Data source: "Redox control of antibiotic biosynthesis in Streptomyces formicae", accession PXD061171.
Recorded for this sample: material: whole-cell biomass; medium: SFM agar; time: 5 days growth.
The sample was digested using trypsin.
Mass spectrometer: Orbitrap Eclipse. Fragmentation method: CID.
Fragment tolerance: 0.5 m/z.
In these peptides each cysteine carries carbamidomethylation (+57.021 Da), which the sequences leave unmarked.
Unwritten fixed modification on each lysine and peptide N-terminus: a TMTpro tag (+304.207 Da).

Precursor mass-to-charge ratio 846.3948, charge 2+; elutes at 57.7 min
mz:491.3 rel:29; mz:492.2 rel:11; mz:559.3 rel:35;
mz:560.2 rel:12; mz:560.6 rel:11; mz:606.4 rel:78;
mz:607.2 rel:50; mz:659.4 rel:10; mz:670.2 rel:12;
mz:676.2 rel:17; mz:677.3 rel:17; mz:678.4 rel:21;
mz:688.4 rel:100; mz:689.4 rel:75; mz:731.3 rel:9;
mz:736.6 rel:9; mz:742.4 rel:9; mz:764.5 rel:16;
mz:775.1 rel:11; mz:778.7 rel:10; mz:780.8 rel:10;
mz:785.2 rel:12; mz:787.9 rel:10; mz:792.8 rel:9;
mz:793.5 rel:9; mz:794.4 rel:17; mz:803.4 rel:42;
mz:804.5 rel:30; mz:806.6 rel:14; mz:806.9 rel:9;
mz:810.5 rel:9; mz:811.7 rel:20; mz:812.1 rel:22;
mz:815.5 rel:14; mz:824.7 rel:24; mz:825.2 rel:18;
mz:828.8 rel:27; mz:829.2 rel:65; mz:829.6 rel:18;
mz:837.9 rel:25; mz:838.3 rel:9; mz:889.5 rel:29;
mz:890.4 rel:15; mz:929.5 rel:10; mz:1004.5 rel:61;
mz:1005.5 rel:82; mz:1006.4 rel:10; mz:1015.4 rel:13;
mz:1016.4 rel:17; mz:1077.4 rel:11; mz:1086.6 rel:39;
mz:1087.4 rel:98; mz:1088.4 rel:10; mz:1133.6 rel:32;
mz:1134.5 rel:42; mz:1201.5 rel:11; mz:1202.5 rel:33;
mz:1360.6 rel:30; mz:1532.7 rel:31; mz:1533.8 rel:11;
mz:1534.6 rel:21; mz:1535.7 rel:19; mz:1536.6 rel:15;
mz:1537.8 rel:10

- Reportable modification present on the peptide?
  No, there is none to report.

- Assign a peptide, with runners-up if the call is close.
  - ADDAPDDEPWTR, confident, 99%

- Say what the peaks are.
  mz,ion
491.3,b2
492.2,b2 13C
559.3,y4
560.2,y4 13C
606.4,b3
659.4,b4-H2O
677.3,b4
688.4,y5
803.4,y6
889.5,b6
890.4,b6 13C
1004.5,b7
1015.4,y8
1086.6,y9
1133.6,b8
1201.5,y10

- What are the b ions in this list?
  b2, b3, b4, b6, b7 and b8.

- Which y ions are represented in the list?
  y4, y5, y6, y8, y9 and y10.

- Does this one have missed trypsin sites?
  No missed sites.

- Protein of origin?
  Malonyl CoA-acyl carrier protein transacylase (KY5_7338, A0A291QLG2), residues 1044 to 1055.